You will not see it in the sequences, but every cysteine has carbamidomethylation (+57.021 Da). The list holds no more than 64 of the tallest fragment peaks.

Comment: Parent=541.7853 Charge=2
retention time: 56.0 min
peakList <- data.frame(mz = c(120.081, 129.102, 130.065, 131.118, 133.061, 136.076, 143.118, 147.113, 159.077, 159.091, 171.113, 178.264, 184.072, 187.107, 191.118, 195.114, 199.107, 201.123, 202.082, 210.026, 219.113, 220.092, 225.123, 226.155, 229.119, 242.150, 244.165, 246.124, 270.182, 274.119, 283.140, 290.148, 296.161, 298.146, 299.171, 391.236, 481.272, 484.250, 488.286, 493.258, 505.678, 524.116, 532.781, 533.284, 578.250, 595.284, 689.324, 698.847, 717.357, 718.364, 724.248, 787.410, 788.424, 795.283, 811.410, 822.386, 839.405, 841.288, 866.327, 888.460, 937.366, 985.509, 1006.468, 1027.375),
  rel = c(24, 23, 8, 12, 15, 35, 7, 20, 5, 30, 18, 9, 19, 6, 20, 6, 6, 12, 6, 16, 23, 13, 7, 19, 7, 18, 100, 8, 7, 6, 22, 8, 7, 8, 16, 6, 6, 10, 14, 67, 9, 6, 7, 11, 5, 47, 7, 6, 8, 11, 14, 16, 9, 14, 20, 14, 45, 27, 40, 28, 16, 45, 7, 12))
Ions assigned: y1 +K at 147.113, y2 +P at 244.165, y3 +F at 391.236, y4 +P at 488.286, y7 +GNQ at 787.410, y8 +T at 888.460, y9 +P at 985.509, y9++ at 493.258, b2 +PP at 195.114, b3 +T at 296.161, b6 +GNQ at 595.284, b8 +PF at 839.405, y1-H2O at 129.102, y2-H2O at 226.155, y9-H2O++ at 484.250, b8-NH3 at 822.386, a8 at 811.410, prec-H2O++ at 532.781, int. TG at 159.077, int. PT-CO at 171.113, int. PT at 199.107, F immonium at 120.081
Call: PPTGNQPFPK, 0.99
Formula: C50H75N13O14
Theoretical neutral mass: 1081.5556 Da
Mass error: +0.4 ppm
Intensity explained: 50%
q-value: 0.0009
Cleavage: one end was not made by the enzyme
Residues the ladder does not order: G4-Q6

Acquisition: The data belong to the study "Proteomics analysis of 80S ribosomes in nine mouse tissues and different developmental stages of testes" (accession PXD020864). Sample source (organism): Mus musculus. Conditions of this sample: material: brain; time: adult; extract: 80S ribosome (monosome) proteins. Cleaved with trypsin. Spectra were acquired by HCD fragmentation; the instrument was Orbitrap Fusion Lumos.